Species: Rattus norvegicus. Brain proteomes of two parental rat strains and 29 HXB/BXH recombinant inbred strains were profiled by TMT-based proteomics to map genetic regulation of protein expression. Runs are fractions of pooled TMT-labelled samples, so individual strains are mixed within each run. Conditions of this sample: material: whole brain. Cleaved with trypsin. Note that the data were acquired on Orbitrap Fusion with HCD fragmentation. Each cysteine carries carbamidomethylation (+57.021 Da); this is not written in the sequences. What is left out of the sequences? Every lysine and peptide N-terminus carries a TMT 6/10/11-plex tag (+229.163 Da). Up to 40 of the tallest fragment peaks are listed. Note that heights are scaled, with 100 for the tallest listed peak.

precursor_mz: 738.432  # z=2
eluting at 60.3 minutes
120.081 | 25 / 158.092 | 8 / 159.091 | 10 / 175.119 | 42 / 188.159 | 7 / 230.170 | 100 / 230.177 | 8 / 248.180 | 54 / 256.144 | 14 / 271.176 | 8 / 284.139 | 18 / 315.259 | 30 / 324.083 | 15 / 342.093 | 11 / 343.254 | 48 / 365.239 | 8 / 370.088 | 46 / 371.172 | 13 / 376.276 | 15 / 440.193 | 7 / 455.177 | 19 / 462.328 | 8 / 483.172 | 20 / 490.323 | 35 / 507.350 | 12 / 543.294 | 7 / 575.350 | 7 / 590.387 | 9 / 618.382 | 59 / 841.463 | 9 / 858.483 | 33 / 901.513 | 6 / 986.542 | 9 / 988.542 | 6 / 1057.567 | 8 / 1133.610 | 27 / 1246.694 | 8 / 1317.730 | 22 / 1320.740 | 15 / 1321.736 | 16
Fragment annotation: imm. F 120.081 | y1-NH3 158.092 | imm. W 159.091 | y1 175.119 | whole tag 230.170 | int. PW-CO 256.144 | y2-NH3 271.176 | int. PW 284.139 | a1 315.259 | b1 343.254 | int. PWS 371.172 | a2 462.328 | b2 490.323 | y5 575.350 | a3 590.387 | b3 618.382 | y7-NH3 841.463 | y7 858.483 | b5 901.513 | y8 986.542 | b6 988.542 | b7-H2O 1057.567 | y9 1133.610
Match: LFQPWSSLLR
Reliability: high, 99%
Mods: only the fixed ones; Elemental formula: C68[13C]4H111N16[15N]O16; Theoretical neutral mass: 1474.8499 Da; Matched intensity: 65%; Neutral mass: 1474.849 Da